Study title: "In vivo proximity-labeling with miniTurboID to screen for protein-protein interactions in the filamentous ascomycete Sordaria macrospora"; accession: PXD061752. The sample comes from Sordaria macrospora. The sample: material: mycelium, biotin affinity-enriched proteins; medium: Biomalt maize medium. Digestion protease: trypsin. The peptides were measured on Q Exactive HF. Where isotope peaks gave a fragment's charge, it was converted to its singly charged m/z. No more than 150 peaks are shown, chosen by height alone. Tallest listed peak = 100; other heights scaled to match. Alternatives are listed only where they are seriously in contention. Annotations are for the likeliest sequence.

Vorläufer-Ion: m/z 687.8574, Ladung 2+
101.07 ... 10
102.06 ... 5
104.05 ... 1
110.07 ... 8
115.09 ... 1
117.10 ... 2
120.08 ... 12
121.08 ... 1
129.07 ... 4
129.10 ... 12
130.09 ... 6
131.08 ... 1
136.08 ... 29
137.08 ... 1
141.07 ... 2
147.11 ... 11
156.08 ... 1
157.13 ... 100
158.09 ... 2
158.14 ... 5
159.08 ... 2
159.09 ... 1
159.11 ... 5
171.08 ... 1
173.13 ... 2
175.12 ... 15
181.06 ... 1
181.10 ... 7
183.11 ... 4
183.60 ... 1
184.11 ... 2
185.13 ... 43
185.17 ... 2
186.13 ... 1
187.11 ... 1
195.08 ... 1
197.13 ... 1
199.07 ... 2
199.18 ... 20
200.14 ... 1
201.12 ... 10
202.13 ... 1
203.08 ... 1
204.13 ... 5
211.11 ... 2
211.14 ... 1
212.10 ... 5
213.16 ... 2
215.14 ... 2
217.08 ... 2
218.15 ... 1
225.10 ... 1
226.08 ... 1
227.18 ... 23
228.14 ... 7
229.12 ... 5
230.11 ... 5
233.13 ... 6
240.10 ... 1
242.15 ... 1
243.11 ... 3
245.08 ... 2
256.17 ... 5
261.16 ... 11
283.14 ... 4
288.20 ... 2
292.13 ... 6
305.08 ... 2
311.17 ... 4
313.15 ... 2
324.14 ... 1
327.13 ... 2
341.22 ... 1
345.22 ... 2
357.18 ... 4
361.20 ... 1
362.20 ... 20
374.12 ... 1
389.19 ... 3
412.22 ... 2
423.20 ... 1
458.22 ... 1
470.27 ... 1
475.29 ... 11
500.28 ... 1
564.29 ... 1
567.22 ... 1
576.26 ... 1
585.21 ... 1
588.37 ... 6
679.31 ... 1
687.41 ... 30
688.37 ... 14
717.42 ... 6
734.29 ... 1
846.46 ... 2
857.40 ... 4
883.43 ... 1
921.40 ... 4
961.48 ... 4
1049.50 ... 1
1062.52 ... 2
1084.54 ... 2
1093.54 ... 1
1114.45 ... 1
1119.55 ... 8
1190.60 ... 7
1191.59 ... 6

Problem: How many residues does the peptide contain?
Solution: 14 residues in total.

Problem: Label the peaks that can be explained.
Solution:
| m/z | ion |
|---|---|
| 147.11 | y1 +K |
| 204.13 | y2 +G |
| 261.16 | y3 +G |
| 362.20 | y4 +T |
| 475.29 | y5 +I |
| 588.37 | y6 +I |
| 717.42 | y7 +E |
| 846.46 | y8 +E |
| 961.48 | y9 +D |
| 1119.55 | y11 +GT |
| 1190.60 | y12 +A |
| 185.13 | b2 +AI |
| 256.17 | b3 +A |
| 129.10 | y1-18 |
| 130.09 | y1-17 |
| 186.13 | y2-18 |
| 187.11 | y2-17 |
| 157.13 | a2 |
| 101.07 | internal AG-28 |
| 129.07 | internal AG |
| 131.08 | internal GT-28 |
| 141.07 | internal GT-18 |
| 159.08 | internal GT |
| 197.13 | internal IT-18 |
| 199.07 | internal TD-18 |
| 199.18 | internal II-28 |
| 212.10 | internal AGT-18 |
| 215.14 | internal IT |
| 217.08 | internal TD |
| 227.18 | internal II |
| 230.11 | internal AGT |
| 242.15 | internal IAG |
| 245.08 | internal DE |
| 374.12 | internal DEE |
| 102.06 | Imm-E |
| 158.14 | a2 13C |

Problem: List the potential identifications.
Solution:
1) AIAGTDEEIITGGK (confidence 99%)